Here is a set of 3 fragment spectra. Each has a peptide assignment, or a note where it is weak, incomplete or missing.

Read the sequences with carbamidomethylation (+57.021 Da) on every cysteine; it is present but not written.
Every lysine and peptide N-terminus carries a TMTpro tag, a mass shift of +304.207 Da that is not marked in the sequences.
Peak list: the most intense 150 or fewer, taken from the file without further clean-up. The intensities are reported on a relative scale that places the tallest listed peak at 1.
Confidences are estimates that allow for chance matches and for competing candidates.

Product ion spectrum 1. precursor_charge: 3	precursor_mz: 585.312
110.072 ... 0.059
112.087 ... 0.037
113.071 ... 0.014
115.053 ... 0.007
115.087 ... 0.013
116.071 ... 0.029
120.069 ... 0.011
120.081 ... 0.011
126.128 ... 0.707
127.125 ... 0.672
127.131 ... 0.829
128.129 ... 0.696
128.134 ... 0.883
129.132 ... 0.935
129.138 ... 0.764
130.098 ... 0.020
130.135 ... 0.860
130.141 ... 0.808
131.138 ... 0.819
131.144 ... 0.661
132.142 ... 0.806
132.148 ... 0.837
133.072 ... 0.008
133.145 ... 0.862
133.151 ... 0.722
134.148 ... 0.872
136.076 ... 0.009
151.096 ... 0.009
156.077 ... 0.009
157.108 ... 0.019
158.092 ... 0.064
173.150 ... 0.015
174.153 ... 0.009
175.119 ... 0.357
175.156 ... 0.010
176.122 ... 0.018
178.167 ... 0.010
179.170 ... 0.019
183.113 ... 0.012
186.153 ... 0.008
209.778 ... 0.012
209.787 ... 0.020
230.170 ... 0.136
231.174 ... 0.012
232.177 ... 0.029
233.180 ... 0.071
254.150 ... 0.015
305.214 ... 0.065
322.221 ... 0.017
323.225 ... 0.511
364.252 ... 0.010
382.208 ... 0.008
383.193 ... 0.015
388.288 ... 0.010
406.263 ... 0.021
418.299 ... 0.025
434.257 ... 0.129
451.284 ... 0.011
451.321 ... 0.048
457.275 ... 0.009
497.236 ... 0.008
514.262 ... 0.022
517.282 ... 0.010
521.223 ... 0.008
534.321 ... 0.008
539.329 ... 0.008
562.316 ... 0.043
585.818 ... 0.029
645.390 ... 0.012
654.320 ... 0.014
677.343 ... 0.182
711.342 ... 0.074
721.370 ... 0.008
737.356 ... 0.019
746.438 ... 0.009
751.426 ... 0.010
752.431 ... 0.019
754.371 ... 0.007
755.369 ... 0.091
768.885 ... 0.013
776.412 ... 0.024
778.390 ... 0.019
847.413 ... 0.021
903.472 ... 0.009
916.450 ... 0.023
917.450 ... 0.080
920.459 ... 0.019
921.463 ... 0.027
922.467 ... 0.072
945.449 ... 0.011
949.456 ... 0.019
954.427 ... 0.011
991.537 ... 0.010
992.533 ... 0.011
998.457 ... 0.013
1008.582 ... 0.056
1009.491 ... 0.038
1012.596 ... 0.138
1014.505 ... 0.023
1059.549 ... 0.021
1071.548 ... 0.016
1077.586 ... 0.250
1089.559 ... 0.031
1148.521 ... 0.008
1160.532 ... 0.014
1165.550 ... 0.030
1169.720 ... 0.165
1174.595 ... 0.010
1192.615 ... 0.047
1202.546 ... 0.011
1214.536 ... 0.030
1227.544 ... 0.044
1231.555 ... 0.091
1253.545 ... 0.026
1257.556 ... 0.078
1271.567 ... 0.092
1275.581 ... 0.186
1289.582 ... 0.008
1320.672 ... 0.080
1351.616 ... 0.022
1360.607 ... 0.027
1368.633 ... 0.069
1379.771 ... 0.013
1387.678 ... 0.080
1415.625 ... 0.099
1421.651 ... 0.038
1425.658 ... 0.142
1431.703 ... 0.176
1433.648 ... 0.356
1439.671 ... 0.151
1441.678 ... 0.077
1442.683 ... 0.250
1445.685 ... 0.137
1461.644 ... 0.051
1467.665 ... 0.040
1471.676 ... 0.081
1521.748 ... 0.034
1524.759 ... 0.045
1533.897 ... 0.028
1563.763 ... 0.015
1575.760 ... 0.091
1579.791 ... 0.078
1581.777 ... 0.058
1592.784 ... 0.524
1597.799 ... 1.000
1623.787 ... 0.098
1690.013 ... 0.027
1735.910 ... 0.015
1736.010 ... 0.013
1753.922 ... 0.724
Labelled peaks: nothing assigned
Putative peptide: no peptide assigned

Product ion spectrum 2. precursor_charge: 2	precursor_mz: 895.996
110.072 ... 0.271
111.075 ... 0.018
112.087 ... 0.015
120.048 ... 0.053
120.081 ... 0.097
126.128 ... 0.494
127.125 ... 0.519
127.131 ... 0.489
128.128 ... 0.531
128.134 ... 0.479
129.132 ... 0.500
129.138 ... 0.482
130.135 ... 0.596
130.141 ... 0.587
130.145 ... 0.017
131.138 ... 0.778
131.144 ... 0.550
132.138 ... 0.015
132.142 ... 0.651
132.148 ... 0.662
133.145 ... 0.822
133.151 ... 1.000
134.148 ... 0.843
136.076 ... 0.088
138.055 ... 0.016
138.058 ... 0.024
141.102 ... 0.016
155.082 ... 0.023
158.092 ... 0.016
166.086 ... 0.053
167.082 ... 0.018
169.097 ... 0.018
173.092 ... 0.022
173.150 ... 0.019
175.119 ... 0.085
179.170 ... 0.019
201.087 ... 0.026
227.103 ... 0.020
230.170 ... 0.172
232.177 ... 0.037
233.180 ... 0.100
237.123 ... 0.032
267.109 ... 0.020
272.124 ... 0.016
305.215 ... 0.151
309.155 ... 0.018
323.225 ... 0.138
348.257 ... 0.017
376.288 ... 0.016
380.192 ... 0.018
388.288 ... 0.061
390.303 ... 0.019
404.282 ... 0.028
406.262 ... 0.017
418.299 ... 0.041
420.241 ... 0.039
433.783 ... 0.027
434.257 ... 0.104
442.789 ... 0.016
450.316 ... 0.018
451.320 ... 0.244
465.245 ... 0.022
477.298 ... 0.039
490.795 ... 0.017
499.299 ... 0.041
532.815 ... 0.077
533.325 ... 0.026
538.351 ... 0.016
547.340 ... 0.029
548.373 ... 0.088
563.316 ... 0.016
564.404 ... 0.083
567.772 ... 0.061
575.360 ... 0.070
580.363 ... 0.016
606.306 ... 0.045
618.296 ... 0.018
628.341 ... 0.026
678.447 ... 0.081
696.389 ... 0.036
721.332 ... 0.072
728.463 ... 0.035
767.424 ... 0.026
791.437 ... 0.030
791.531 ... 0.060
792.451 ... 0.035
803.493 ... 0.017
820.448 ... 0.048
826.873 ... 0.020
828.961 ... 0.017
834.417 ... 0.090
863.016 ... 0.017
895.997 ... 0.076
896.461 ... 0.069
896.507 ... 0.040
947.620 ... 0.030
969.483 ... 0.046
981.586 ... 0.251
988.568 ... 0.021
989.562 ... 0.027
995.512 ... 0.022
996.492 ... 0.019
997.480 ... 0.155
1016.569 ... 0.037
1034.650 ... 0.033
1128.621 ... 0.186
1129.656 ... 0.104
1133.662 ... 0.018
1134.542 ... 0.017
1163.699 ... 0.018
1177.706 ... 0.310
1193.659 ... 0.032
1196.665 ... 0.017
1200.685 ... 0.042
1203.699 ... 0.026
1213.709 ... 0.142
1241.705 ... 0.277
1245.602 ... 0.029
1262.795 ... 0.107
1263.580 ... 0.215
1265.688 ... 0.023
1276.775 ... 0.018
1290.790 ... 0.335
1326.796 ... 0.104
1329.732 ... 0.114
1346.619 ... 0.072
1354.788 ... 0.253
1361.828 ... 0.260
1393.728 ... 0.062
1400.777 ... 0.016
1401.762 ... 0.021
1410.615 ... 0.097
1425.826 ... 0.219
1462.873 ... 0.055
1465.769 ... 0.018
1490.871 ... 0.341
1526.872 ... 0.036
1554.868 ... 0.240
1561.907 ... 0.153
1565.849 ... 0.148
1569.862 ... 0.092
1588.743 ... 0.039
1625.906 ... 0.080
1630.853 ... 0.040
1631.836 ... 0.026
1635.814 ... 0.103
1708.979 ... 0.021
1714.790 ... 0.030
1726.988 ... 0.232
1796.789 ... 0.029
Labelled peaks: nothing assigned
Putative peptide: unknown

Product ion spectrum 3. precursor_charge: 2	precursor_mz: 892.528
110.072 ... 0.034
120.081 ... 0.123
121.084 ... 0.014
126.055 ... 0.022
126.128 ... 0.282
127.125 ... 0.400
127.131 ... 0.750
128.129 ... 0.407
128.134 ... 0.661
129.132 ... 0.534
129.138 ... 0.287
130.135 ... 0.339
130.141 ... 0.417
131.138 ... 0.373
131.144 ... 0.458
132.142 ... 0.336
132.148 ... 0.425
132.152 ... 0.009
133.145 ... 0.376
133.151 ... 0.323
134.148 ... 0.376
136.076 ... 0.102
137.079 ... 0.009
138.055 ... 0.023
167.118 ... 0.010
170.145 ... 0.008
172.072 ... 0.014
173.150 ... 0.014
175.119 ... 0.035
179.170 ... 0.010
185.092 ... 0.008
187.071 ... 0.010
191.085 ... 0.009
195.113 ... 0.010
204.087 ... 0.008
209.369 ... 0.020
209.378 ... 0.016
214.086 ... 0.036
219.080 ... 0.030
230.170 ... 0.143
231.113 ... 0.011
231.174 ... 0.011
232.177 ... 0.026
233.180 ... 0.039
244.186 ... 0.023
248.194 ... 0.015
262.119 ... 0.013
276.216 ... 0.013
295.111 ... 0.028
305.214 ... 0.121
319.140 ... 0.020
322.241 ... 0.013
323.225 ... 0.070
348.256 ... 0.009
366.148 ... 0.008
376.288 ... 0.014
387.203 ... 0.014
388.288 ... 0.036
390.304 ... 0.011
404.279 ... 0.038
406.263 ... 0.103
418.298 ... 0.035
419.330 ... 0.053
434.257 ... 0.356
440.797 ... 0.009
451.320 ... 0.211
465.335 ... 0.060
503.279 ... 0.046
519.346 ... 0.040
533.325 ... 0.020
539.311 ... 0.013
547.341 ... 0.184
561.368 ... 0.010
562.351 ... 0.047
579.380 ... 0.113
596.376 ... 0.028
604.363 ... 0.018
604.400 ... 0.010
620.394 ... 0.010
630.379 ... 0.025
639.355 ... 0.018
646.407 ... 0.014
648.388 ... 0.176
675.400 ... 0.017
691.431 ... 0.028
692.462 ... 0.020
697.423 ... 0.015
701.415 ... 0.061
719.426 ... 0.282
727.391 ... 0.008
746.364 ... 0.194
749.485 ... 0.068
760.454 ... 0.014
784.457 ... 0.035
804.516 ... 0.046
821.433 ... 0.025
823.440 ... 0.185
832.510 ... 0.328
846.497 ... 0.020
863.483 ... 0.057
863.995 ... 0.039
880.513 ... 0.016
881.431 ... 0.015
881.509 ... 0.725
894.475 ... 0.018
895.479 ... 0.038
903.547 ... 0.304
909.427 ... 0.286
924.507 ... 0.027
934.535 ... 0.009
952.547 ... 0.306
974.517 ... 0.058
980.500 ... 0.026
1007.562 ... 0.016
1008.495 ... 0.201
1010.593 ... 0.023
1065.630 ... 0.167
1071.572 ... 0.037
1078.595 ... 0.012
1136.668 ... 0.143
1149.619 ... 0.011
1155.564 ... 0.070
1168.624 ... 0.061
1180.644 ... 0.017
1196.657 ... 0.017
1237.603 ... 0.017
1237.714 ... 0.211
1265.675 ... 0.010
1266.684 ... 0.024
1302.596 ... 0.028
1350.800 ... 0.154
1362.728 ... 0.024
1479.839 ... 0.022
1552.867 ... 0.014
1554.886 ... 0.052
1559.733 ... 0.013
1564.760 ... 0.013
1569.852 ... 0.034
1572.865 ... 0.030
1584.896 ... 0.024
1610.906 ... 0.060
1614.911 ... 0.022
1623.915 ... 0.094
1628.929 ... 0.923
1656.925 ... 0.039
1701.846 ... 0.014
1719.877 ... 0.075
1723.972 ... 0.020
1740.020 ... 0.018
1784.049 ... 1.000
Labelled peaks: nothing assigned
Putative peptide: unknown

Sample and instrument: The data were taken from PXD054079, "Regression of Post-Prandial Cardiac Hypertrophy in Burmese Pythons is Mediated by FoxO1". Sample organism: Python bivittatus. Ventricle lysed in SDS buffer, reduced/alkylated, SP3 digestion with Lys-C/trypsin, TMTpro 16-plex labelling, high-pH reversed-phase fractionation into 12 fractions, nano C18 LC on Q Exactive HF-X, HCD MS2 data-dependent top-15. Protease used: trypsin. These spectra were measured on Q Exactive HF-X. Note that fragments of known charge are reported as if singly charged.